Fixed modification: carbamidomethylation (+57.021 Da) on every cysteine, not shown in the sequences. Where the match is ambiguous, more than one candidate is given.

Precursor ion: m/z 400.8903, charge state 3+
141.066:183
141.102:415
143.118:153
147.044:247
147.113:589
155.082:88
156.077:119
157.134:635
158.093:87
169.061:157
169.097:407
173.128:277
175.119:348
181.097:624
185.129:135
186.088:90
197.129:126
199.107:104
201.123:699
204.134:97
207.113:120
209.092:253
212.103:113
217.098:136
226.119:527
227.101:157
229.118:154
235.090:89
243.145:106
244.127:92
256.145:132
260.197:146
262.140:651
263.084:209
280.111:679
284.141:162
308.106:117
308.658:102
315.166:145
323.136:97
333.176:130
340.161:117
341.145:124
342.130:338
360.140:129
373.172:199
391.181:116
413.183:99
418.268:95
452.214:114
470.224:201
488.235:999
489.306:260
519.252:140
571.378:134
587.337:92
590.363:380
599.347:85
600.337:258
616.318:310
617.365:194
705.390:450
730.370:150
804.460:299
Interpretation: VEPAVDTSRVK - 99%
Elemental formula: C51H89N15O18
Intensity explained: 17%
Backbone bonds with an ion: 5 of 10
Organism: Equus caballus
Observed mass: 1199.649 Da
Residues whose order the peaks leave open: V1-E2, P3-A4, T7-V10
Ions assigned: 201.12 a2+; 147.11 y1+; 705.39 y6+; 590.36 y5+; 804.46 y7+; 229.12 b2+

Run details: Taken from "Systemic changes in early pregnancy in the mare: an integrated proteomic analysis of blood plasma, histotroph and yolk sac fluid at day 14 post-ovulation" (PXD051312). The material is from Equus caballus. Protein digestion was performed with trypsin. Acquired with HCD fragmentation.